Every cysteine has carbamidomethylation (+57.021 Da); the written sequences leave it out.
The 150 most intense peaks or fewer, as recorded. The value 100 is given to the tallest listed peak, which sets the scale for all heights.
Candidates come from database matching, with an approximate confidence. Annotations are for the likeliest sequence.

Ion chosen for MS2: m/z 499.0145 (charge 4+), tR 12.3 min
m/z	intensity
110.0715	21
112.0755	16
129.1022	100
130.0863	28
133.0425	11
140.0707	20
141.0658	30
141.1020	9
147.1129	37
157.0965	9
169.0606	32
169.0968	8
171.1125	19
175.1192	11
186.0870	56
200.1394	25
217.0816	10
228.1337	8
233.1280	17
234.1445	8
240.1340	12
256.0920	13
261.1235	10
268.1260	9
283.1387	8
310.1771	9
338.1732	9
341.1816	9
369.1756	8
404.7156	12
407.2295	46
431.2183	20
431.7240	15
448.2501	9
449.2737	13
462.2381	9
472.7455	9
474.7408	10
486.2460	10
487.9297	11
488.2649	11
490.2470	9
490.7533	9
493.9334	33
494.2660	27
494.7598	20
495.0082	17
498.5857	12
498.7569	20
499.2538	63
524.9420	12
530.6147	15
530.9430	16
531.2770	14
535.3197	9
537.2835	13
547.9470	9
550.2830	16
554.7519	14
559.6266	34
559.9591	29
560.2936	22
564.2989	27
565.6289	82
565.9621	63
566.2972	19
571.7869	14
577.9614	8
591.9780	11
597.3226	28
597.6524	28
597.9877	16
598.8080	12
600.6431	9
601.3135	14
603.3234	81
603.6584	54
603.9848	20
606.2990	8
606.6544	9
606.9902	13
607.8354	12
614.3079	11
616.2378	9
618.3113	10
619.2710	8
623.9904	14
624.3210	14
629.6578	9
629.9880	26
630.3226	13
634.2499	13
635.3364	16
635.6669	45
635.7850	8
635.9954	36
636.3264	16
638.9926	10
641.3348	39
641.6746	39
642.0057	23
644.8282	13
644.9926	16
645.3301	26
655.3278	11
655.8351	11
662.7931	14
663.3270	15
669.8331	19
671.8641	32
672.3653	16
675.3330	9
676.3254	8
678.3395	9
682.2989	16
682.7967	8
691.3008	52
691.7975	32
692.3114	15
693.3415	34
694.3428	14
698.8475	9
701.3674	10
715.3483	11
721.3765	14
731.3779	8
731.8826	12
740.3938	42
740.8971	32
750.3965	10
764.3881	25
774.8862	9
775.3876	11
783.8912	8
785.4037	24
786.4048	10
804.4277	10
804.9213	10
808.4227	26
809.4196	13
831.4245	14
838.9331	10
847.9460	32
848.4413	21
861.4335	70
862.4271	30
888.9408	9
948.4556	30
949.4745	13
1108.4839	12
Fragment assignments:
y1 +K: 147.1129
y2 +Y: 310.1771
y3 +P: 407.2295
y4 +K: 535.3197
y6 +GE: 721.3765
y7 +S: 808.4227
y7++: 404.7156
y10++ +RIH: 607.8354
y11++ +Q: 671.8641
y11+++: 448.2501
y12++ +H: 740.3938
y12+++: 493.9334
y13++ +Q: 804.4277
y14++ +S: 847.9460
y14+++: 565.6289
y15+++ +L: 603.3234
y16+++ +N: 641.3348
b2 +AN: 186.0870
y1-H2O: 129.1022
y1-NH3: 130.0863
y12-H2O++: 731.3779
y12-NH3++: 731.8826
y14-H2O++: 838.9331
b2-NH3: 169.0606
b4-NH3: 369.1756
b14-NH3++: 785.4037
prec-NH3++++: 494.7598
int. QHQR: 550.2830
H immonium: 110.0715
y12+++ isotope: 494.2660
prec-NH3++++ isotope: 495.0082
y14+++ isotope: 565.9621
y14+++ 2nd isotope: 566.2972
y15+++ isotope: 603.6584
y16+++ isotope: 641.6746
y16+++ 2nd isotope: 642.0057
y11++ isotope: 672.3653
y12++ isotope: 740.8971
y7 isotope: 809.4196
y14++ isotope: 848.4413
Potential peptides:
1) ANLSQHQRIHSGEKPYK: 99%
Modifications: none
Share of listed intensity explained: 40%
Cleavages seen: 13 of 16

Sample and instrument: Recorded for this sample: run type: standard. Peptide fragmentation: HCD. The sample consists of synthetic peptides.